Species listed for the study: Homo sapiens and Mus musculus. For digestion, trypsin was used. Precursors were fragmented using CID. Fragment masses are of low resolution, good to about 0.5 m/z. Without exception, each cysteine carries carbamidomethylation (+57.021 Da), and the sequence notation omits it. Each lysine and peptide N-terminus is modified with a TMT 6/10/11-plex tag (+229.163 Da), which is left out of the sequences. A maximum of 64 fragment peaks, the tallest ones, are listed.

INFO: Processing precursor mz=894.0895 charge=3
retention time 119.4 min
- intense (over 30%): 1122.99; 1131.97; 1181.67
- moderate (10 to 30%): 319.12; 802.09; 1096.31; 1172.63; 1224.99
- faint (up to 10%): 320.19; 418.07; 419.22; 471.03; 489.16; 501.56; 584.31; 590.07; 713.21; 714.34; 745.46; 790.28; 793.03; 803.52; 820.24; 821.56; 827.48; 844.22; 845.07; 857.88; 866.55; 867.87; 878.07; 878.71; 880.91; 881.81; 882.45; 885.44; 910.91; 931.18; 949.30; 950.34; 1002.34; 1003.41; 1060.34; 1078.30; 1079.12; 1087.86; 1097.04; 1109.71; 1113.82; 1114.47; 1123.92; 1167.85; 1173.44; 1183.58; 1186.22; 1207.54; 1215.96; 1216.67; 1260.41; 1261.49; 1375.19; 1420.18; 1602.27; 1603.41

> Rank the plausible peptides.
QILEMSAEEDNLEEDDTAVSGR [99%]

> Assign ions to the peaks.
319.12: y3; 418.07: y4; 489.16: y5; 590.07: y6; 820.24: y8; 949.30: y9; 1078.30: y10; 584.31: b3; 713.21: b4; 844.22: b5; 1002.34: b7; 1260.41: b9; 745.46: b11++; 1131.97: b18++; 1181.67: b19++; 1224.99: b20++; 1060.34: y10-H2O; 1122.99: b18-H2O++; 1172.63: b19-H2O++; 1215.96: b20-H2O++; 802.09: b12++ or y8-H2O; 1096.31: b17++ or y20-H2O++; 419.22: y4 M+1; 714.34: b4 M+1; 845.07: b5 M+1; 950.34: y9 M+1; 1003.41: b7 M+1; 1079.12: y10 M+1; 1261.49: b9 M+1

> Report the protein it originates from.
Protein bassoon (Bsn, O88737, Mus musculus), residues 860 to 881.

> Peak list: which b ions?
b3, b4, b5, b7, b9, b11, b18, b19 and b20.